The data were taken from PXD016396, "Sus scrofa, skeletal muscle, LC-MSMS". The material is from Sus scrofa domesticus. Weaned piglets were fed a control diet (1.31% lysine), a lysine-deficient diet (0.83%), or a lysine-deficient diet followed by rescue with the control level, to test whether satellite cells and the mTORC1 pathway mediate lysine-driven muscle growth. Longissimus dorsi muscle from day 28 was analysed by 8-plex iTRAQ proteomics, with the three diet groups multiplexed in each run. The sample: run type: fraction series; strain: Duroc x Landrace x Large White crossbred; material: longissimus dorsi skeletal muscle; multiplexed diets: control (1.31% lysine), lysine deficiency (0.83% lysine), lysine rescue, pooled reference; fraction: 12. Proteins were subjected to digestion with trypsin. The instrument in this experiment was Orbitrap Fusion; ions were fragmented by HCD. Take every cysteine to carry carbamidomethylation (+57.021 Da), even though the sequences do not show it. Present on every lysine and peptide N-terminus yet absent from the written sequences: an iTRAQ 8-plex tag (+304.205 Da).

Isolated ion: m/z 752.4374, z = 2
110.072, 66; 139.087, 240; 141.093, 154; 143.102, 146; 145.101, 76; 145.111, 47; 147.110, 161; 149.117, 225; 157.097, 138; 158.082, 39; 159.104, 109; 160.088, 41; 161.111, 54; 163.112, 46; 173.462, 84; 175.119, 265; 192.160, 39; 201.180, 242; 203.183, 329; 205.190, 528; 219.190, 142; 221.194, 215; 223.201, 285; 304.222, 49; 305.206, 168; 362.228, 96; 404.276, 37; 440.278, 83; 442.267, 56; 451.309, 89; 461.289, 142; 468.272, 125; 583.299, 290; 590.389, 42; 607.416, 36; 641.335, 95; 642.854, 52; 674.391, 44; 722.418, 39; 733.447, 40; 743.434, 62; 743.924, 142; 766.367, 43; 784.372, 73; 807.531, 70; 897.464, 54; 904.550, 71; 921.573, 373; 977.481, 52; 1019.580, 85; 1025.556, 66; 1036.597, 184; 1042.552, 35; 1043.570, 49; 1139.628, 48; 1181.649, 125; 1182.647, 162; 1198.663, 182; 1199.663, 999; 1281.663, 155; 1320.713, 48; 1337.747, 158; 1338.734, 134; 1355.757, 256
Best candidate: YDGGSRIK
Est. probability: 80%
Close rivals: YDGGSIRK (prob. 15%)
What each peak is (top candidate):
- a1, 440.278
- y6++, 461.289
- b1, 468.272
- b2, 583.299
- precursor-H2O++, 743.434
- precursor-NH3++, 743.924
- b5-H2O, 766.367
- b5, 784.372
- y4, 807.531
- y6-NH3, 904.550
- y6, 921.573
- y7, 1036.597